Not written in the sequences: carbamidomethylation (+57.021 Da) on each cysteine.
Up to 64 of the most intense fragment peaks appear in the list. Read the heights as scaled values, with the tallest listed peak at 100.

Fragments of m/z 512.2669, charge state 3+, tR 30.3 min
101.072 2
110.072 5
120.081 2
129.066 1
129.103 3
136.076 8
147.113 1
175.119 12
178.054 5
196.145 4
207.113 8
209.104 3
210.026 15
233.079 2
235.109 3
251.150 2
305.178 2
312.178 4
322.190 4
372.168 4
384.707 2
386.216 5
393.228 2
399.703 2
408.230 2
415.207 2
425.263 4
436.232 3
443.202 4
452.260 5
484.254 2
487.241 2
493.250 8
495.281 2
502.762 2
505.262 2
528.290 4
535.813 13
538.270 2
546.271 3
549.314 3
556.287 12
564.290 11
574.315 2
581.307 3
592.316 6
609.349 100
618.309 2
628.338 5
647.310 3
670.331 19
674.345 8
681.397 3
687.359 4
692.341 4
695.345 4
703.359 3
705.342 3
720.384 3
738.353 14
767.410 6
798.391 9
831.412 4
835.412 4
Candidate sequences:
1) AYAHLNQQPSLHR	98%
Protein: AB hydrolase-1 domain-containing protein (CHLRE_06g278119v5, A0A2K3DNW7); Protein positions: 27-39; Taxon: Chlamydomonas reinhardtii; Observed mass: 1533.779 Da
Fragment matches: 175.119 -> y1; 312.178 -> y2; 425.263 -> y3; 609.349 -> y5; 305.178 -> y5^2+; 235.109 -> b2; 443.202 -> b4; 556.287 -> b5; 670.331 -> b6; 798.391 -> b7; 399.703 -> b7^2+; 592.316 -> y5-NH3; 720.384 -> y6-NH3; 207.113 -> a2; 415.207 -> a4; 528.290 -> a5; 209.104 -> internal AH; 251.150 -> internal HL; 322.190 -> internal AHL; 372.168 -> internal YAH; 436.232 -> internal AHLN; 484.254 -> internal LNQQ; 493.250 -> internal HLNQ; 101.072 -> imm(Q); 110.072 -> imm(H); 136.076 -> imm(Y)

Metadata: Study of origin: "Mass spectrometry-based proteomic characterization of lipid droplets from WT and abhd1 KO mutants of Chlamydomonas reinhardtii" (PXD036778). Origin (species): Chlamydomonas reinhardtii. Sample conditions: material: isolated lipid droplets; treatment: nitrogen starvation; genotype: abhd1-2 knockout. Proteins were proteolysed with trypsin. Spectra from Q Exactive HF.